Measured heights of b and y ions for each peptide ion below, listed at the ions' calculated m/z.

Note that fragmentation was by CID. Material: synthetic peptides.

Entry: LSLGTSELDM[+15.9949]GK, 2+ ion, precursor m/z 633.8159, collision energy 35
201.123	5	b2+
204.134	2	y2+
314.207	2	b3+
351.170	13	y3+
371.229	4	b4+
398.181	1	y7++
448.705	3	y8++
466.197	21	y4+
472.277	6	b5+
477.216	1	y9++
533.758	100	y10++
559.309	4	b6+
577.274	20	y11++
579.281	21	y5+
688.351	6	b7+
708.323	22	y6+
795.355	52	y7+
801.435	4	b8+
896.403	21	y8+
916.462	7	b9+
953.424	69	y9+
1063.498	4	b10+
1066.509	19	y10+
1120.519	1	b11+
1153.541	5	y11+

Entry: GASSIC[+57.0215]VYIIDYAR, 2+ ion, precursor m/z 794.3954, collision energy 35
246.156	2	y2+
409.219	7	y3+
416.214	7	b5+
457.243	1	y7++
524.246	20	y4+
576.245	3	b6+
586.792	3	y9++
637.330	25	y5+
643.334	6	y10++
675.313	22	b7+
730.366	10	y12++
750.414	32	y6+
838.376	7	b8+
913.478	100	y7+
951.460	15	b9+
1012.546	38	y8+
1064.544	12	b10+
1172.577	60	y9+
1179.571	4	b11+
1285.661	3	y10+
1342.635	2	b12+
1372.693	1	y11+
1413.672	1	b13+
1459.725	1	y12+

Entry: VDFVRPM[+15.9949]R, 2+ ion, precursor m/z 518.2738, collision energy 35
175.119	2	y1+
215.103	1	b2+
288.158	1	y4++
309.174	1	b5++
322.154	1	y2+
337.692	1	y5++
357.700	1	b6++
362.171	2	b3+
411.226	100	y6++
419.207	6	y3+
431.218	1	b7++
461.239	1	b4+
575.308	1	y4+
617.341	5	b5+
674.377	1	y5+
714.393	1	b6+
821.445	1	y6+
861.429	3	b7+

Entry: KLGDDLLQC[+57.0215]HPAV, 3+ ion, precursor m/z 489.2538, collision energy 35
189.123	1	y2+
212.121	1	y4++
242.186	4	b2+
265.134	1	b5++
286.176	7	y3+
292.136	7	y5++
299.208	1	b3+
321.676	7	b6++
356.166	46	y6++
378.219	35	b7++
412.708	28	y7++
414.235	6	b4+
423.235	11	y4+
442.248	51	b8++
469.250	11	y8++
522.263	26	b9++
526.763	1	y9++
529.262	8	b5+
583.266	75	y5+
584.277	22	y10++
590.793	19	b10++
612.788	11	y11++
639.319	4	b11++
642.346	100	b6+
669.330	5	y12++
674.838	78	b12++
711.324	88	y6+
755.430	41	b7+
824.408	6	y7+
883.488	3	b8+
1043.519	1	b9+

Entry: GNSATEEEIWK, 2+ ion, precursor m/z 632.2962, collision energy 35
172.072	1	b2+
259.104	7	b3+
330.141	8	b4+
333.192	40	y2+
417.206	1	y6++
431.188	8	b5+
446.276	13	y3+
467.729	2	y7++
503.248	1	y8++
546.764	15	y9++
560.231	7	b6+
575.319	22	y4+
689.274	5	b7+
704.361	34	y5+
818.316	6	b8+
833.404	45	y6+
931.400	24	b9+
934.452	100	y7+
1005.489	28	y8+
1092.521	27	y9+
1117.480	20	b10+

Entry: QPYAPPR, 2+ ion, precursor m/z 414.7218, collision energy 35
175.119	1	y1+
226.119	1	b2+
272.172	2	y2+
302.166	25	y5++
369.224	100	y3+
389.182	1	b3+
440.262	5	y4+
460.219	1	b4+
557.272	1	b5+
603.325	5	y5+
654.325	1	b6+

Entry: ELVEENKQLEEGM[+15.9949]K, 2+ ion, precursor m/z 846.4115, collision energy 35
243.134	7	b2+
294.148	6	y2+
342.202	15	b3+
351.170	43	y3+
471.245	14	b4+
480.212	63	y4+
485.746	6	b8++
542.288	1	b9++
546.771	12	y9++
600.288	20	b5+
606.809	4	b10++
609.255	42	y5+
611.293	26	y10++
671.330	6	b11++
675.814	100	y11++
699.841	5	b12++
714.330	20	b6+
722.339	69	y6+
725.348	94	y12++
773.359	21	b13++
850.398	6	y7+
970.484	36	b8+
978.492	46	y8+
1083.568	30	b9+
1092.535	58	y9+
1212.611	75	b10+
1221.578	52	y10+
1341.653	52	b11+
1350.621	29	y11+
1398.675	11	b12+
1449.689	12	y12+
1545.710	10	b13+

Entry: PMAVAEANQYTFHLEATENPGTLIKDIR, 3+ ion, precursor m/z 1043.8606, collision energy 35
300.138	8	b3+
379.250	1	y6++
399.206	19	b4+
403.230	6	y3+
429.774	3	y7++
458.285	2	y8++
470.243	23	b5+
531.325	6	y4+
563.833	5	y10++
599.286	18	b6+
628.354	5	y11++
644.409	7	y5+
670.323	24	b7+
678.878	11	y12++
714.396	8	y13++
757.493	20	y6+
784.366	10	b8+
787.377	10	b14++
851.898	18	b15++
858.541	19	y7+
887.417	18	b16++
903.989	30	y16++
912.424	22	b9+
915.562	21	y8+
937.941	23	b17++
977.523	48	y17++
1002.462	48	b18++
1012.615	94	y9+
1028.047	73	y18++
1059.484	18	b19++
1075.488	10	b10+
1108.010	16	b20++
1126.658	36	y10+
1136.521	16	b21++
1187.044	20	b22++
1243.586	16	b23++
1255.700	21	y11+
1300.129	11	b24++
1323.604	7	b12+
1330.669	100	y23++
1356.748	32	y12+
1364.176	13	b25++
1427.785	9	y13+
1460.663	10	b13+
1478.231	12	b27++
1516.761	12	y27++
1556.828	7	y14+
1573.747	7	b14+
1669.912	4	y15+
1702.789	6	b15+
1773.827	3	b16+
1806.971	4	y16+
1954.039	1	y17+